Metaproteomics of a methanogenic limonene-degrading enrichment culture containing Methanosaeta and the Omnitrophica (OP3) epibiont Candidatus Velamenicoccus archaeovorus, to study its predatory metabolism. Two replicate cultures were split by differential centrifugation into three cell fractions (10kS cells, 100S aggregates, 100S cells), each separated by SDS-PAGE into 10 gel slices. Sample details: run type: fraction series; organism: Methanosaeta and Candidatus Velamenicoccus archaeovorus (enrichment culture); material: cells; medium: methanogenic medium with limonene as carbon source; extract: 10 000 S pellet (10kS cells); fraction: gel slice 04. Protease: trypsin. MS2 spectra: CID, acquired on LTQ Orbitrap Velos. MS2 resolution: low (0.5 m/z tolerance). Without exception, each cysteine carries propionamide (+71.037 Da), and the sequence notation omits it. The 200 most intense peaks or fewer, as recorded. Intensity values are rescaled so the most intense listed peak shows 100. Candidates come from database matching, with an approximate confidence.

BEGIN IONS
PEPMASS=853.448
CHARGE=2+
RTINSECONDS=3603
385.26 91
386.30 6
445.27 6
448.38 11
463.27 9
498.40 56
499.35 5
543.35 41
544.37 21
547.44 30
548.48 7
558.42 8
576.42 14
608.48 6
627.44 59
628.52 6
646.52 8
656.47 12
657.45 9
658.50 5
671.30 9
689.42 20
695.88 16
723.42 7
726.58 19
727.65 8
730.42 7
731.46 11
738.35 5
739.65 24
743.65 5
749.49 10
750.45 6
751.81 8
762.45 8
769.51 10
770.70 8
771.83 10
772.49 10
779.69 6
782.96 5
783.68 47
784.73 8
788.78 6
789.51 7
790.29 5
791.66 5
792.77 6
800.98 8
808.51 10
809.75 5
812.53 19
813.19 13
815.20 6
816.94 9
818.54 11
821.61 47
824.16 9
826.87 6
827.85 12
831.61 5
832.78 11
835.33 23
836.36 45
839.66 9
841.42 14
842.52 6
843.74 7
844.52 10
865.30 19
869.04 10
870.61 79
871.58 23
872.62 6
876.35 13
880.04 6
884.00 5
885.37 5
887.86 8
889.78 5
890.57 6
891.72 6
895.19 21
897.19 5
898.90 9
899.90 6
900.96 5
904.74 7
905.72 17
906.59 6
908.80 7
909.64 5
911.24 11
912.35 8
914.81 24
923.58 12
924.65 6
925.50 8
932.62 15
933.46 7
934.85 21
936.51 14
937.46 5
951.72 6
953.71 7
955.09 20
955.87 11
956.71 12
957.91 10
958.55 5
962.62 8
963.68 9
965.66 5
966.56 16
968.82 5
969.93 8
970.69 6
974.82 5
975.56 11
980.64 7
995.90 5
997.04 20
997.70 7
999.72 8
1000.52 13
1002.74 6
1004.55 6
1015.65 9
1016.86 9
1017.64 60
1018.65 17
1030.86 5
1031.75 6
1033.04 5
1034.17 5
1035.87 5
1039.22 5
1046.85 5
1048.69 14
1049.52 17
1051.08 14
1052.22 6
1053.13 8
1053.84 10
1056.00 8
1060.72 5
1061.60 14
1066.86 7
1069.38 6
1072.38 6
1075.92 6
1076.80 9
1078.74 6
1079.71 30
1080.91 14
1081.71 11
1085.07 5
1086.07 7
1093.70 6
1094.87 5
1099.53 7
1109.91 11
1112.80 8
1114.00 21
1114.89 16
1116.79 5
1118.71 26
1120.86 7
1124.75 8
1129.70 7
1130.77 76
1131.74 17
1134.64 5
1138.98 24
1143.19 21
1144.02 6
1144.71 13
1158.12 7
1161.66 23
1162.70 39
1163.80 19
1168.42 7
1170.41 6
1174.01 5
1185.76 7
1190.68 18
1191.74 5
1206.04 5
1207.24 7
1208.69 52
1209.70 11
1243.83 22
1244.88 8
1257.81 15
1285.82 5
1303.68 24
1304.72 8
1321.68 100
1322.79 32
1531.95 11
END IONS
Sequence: LDSM(ox)ILM(ox)SGVELPIR, firm, 99%
Theoretical neutral mass: 1704.8790 Da; Share of listed intensity explained: 41%; Cleavages seen: 11 of 14; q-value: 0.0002; Order taken from the database: L1-D2, S3-M4, P13-I14
Fragment annotation:
m/z 385.26: y(3)
m/z 386.30: y(3)+i
m/z 445.27: b(4)-H2O
m/z 463.27: b(4)
m/z 498.40: y(4)
m/z 499.35: y(4)+i
m/z 558.42: b(5)-H2O
m/z 576.42: b(5)
m/z 627.44: y(5)
m/z 628.52: y(5)+i
m/z 671.30: b(6)-H2O
m/z 689.42: b(6)
m/z 726.58: y(6)
m/z 727.65: y(6)+i
m/z 739.65: y(13)²⁺
m/z 783.68: y(7)
m/z 784.73: y(7)+i
m/z 818.54: b(7)-H2O
m/z 836.36: b(7)
m/z 844.52: precursor-H2O²⁺
m/z 870.61: y(8)
m/z 871.58: y(8)+i
m/z 923.58: b(8)
m/z 924.65: b(8)+i
m/z 962.62: b(9)-H2O
m/z 980.64: b(9)
m/z 1017.64: y(9)
m/z 1018.65: y(9)+i
m/z 1061.60: b(10)-H2O
m/z 1079.71: b(10)
m/z 1130.77: y(10)
m/z 1131.74: y(10)+i
m/z 1190.68: b(11)-H2O
m/z 1191.74: b(11)-H2O+i
m/z 1208.69: b(11)
m/z 1209.70: b(11)+i
m/z 1243.83: y(11)
m/z 1244.88: y(11)+i
m/z 1303.68: b(12)-H2O
m/z 1304.72: b(12)-H2O+i
m/z 1321.68: b(12)
m/z 1322.79: b(12)+i
m/z 1531.95: b(14)